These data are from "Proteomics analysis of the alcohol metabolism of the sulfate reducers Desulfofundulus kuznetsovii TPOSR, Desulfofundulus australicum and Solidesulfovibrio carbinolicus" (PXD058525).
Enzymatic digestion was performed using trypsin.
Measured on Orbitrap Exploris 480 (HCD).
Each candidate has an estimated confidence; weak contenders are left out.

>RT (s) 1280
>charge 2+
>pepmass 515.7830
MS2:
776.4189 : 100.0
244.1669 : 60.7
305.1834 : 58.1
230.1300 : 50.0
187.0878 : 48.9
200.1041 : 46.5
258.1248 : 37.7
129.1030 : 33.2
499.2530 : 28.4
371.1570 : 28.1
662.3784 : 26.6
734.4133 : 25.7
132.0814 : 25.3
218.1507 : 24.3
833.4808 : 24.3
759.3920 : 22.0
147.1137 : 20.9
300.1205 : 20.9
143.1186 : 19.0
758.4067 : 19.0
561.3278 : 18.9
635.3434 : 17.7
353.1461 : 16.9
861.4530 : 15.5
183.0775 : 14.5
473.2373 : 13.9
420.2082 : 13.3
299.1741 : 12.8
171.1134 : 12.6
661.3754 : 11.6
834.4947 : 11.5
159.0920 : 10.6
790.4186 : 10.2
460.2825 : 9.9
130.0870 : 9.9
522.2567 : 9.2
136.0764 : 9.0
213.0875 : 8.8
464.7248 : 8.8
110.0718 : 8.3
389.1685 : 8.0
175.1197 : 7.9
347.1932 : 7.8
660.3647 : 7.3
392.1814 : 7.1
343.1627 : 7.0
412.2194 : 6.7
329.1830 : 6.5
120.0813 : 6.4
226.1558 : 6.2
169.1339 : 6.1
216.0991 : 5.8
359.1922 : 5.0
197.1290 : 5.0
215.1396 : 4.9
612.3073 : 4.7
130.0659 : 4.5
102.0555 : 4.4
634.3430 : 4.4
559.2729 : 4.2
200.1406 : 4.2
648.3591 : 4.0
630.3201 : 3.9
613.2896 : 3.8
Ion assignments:
y1 +R: 175.1197
y6: 660.3647
b2 +GL: 171.1134
a2: 143.1186
Imm-E: 102.0555
Call: GLAETEAALR
P(correct): 60%
Also possible: nothing close